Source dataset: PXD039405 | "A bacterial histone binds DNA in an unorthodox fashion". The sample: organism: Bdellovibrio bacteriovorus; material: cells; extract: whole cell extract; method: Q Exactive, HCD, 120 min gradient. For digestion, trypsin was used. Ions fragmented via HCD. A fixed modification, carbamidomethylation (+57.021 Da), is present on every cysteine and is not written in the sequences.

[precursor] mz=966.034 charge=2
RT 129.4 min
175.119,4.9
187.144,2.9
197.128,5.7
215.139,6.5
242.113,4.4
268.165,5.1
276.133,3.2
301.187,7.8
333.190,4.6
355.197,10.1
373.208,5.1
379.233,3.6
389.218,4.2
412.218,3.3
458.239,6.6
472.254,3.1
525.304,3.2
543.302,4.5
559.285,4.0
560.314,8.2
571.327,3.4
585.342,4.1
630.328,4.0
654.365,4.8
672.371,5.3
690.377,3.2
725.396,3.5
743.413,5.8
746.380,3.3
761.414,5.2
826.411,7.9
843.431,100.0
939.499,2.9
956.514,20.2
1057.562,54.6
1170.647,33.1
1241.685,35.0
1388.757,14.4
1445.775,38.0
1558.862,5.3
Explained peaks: 175.119 = y1; 187.144 = a2; 197.128 = b2-H2O; 215.139 = b2; 268.165 = b3-H2O; 276.133 = GFA internal; 333.190 = y3; 355.197 = b4-H2O; 373.208 = b4; 389.218 = LGFA internal; 525.304 = b6-H2O; 560.314 = y5; 672.371 = b7-H2O; 690.377 = b7; 743.413 = b8-H2O; 746.380 = y7; 761.414 = b8; 826.411 = y8-NH3; 843.431 = y8; 956.514 = y9; 1057.562 = y10; 1170.647 = y11; 1241.685 = y12; 1388.757 = y13; 1445.775 = y14; 1558.862 = y15
Match: LTASLGFAITIPGENISAR
ID confidence: secure
Alternative assignments: -
Mods: none
Elemental formula: C86H143N23O27
Intensity explained: 87%